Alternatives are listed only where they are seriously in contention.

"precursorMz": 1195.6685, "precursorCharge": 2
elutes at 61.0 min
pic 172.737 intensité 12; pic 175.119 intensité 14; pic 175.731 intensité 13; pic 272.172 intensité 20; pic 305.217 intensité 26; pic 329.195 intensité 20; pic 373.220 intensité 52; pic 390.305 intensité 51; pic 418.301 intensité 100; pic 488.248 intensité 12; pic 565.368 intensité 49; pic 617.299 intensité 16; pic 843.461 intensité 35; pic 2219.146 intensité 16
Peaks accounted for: b1 = 418.301, y3 = 373.220, a1 = 390.305, b2 = 565.368, y7 = 843.461, tag ion = 305.217, y2 = 272.172, y1 = 175.119, y4 = 488.248
Peptide candidates:
1. (tmtpro)-IFPSLELNITDLLEDTPR (fairly confident, 90%)
Formula: C102[13C]7H177N23[15N]2O34
Error: +6.7 ppm
Bond coverage: 7 of 17
Protein: Ubiquitin carboxyl-terminal hydrolase CYLD (Cyld, Q80TQ2)
Position in protein: 765-782
Organism: Mus musculus
Observed mass: 2389.322 Da
Residues whose order the peaks leave open: P3-D11, L12-E14

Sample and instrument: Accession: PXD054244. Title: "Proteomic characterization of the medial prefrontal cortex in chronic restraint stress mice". Derived from Mus musculus. The sample: material: medial prefrontal cortex. Enzyme: trypsin. Note that the instrument was Orbitrap Fusion Lumos.